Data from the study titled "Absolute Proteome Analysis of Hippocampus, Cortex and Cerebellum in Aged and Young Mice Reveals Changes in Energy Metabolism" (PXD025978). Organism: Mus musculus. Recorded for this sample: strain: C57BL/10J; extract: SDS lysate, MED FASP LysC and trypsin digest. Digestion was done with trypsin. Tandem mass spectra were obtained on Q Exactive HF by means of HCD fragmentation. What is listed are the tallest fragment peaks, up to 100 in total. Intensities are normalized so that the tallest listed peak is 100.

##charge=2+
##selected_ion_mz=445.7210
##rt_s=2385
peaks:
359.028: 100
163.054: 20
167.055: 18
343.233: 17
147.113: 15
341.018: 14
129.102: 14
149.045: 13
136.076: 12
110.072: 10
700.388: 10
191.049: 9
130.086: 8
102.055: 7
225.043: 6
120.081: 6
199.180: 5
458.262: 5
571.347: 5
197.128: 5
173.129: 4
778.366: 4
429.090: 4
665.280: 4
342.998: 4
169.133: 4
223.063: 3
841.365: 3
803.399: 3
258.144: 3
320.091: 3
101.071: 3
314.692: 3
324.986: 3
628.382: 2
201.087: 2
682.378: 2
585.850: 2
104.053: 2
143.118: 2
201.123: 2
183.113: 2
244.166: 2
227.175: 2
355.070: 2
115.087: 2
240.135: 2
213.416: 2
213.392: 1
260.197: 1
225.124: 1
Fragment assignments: imm(E) (102.055); y1-H2O (129.102); y1-NH3 (130.086); y1 (147.113); a2 (163.054); b2 (191.049); b3 (320.091); y3 (343.233); y4 (458.262); y5 (571.347); y6-H2O (682.378); y6 (700.388); y7 (803.399)
Proposed sequence: SCEIDPVK 0.99
Modified residues: none | Calculated monoisotopic mass: 889.4215 Da | Precursor mass error: +6.7 ppm | Matched intensity: 31%